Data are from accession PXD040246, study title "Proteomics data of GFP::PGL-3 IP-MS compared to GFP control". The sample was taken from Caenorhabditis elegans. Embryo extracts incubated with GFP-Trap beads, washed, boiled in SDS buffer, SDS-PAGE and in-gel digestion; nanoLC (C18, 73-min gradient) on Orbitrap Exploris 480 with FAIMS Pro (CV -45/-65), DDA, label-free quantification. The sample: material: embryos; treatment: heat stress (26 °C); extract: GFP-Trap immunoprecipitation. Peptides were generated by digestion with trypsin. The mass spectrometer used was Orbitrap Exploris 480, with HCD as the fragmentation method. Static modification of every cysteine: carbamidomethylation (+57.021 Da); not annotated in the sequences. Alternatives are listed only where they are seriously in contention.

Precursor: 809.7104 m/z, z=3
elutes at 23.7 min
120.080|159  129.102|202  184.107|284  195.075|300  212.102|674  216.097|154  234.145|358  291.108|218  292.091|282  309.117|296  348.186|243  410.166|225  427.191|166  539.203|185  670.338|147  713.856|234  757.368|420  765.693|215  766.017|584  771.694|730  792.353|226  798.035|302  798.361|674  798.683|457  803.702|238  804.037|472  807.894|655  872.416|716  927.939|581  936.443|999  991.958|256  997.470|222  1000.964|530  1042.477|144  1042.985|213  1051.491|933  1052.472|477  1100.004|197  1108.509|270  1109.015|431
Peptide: NPNTEQETSSSVRPYGANFNSK [0.99]
Modifications: none
Elemental formula: C101H155N31O39
Mass error: -0.2 ppm
Bond coverage: 13 of 21
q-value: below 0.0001
Protein: RNA helicase (ddx-19, Q22308)
Protein positions: 435-456
Protein's organism: Caenorhabditis elegans
Observed mass: 2426.109 Da
Residues the ladder does not order: S11-R13, P14-F19, S21-K22
Ions assigned: 234.145 is y2, 348.186 is y3, 997.470 is y9, 670.338 is y12^2, 713.856 is y13^2, 757.368 is y14^2, 807.894 is y15^2, 872.416 is y16^2, 936.443 is y17^2, 1000.964 is y18^2, 1051.491 is y19^2, 1108.509 is y20^2, 771.694 is y21^3, 212.102 is b2, 427.191 is b4, 129.102 is y1-18, 927.939 is y17-17^2, 991.958 is y18-18^2, 1042.477 is y19-18^2, 1042.985 is y19-17^2, 1100.004 is y20-17^2, 195.075 is b2-17, 309.117 is b3-17, 410.166 is b4-17, 539.203 is b5-17, 184.107 is a2, 803.702 is precursor-18^3, 804.037 is precursor-17^3, 216.097 is int(NT), 120.080 is Imm-F, 1109.015 is y20^2+i